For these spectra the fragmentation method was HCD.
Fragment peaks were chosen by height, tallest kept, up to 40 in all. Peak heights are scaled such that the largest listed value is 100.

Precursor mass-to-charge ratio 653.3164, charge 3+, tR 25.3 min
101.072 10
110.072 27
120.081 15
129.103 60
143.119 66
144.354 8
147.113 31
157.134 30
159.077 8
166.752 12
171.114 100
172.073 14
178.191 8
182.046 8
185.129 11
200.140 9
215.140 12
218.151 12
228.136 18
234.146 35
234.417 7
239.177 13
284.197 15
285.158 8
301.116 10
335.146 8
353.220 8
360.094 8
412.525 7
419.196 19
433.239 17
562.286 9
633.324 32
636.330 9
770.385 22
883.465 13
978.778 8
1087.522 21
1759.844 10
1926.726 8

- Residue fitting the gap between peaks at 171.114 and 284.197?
  Peak-to-peak difference 113.083; matches leucine or isoleucine (L/I), residue mass 113.084.

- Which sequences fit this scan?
  VAINGESAEGM[+15.9949]LHAEAQSK - 99%

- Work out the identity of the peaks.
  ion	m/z
Q immonium	101.072
H immonium	110.072
y1-H2O	129.103
a2	143.119
y1	147.113
internal AI-CO	157.134
internal SA	159.077
b2	171.114
internal NG	172.073
internal AI	185.129
internal IN-CO	200.140
internal IN	228.136
y2	234.146
b3	284.197
internal ING	285.158
internal NGE	301.116
y4	433.239
y5	562.286
y6	633.324
y7	770.385
y8	883.465
y10	1087.522

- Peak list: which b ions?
  b2 and b3.

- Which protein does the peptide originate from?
  PDZ and LIM domain protein 2 (PDLIM2, Q96JY6), residues 50 to 68.